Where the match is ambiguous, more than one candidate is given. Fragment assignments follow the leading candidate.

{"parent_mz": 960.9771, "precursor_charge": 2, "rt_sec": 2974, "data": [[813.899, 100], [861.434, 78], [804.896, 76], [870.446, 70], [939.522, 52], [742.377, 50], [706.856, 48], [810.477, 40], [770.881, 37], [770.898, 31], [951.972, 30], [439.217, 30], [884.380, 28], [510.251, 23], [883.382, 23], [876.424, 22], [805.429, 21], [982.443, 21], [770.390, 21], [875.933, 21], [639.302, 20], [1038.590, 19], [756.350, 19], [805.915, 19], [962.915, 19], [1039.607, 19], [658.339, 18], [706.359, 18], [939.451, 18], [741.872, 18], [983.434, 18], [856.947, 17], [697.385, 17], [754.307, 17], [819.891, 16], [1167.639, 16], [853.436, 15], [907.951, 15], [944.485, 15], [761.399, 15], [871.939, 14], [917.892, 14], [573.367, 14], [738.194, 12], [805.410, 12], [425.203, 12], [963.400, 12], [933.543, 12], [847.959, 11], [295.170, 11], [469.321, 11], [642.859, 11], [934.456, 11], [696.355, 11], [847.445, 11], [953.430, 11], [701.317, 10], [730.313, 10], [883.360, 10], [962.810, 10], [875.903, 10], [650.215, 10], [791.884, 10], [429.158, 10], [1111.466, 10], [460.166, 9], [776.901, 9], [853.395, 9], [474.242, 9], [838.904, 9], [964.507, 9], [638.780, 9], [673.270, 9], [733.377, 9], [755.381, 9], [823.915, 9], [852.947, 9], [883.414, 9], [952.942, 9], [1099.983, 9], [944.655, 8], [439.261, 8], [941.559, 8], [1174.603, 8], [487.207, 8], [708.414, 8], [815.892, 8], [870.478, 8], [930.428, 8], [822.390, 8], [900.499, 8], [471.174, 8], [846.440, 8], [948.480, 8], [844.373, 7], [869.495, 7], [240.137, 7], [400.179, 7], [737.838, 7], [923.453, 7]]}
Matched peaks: 813.899 [b16 2+], 861.434 [b17-H2O 2+], 804.896 [b16-H2O 2+], 870.446 [b17 2+], 939.522 [b9], 810.477 [b8], 770.898 [b15 2+ iso1], 951.972 [precursor-H2O 2+], 439.217 [y4], 510.251 [y5], 982.443 [y9], 770.390 [b15 2+], 875.933 [y16 2+], 639.302 [y6], 1038.590 [b10], 706.359 [b13 2+], 741.872 [b14 2+], 1167.639 [b11], 295.170 [y2], 469.321 [b5], 883.360 [y8], 1111.466 [y10]
ID: VALGKNNLEVEDEAGSLY, 99%
Mods: none
Protein match: Chymotrypsin-C (CTRC, Q7M3E1)
Position in protein: 84-101
Precursor neutral mass: 1919.940 Da
Cleavage: one end was not made by the enzyme
Stretches of unproven order: V1-A2, L3-K5, N6-L8

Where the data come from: In terms of species, the sample is from Bos taurus. Sample details: material: feces; setting: rewilded free-ranging herd, forest and coastal foraging; extract: microbial cell protein, in-gel tryptic digest. The peptides result from digestion with trypsin. The instrument used was timsTOF Pro.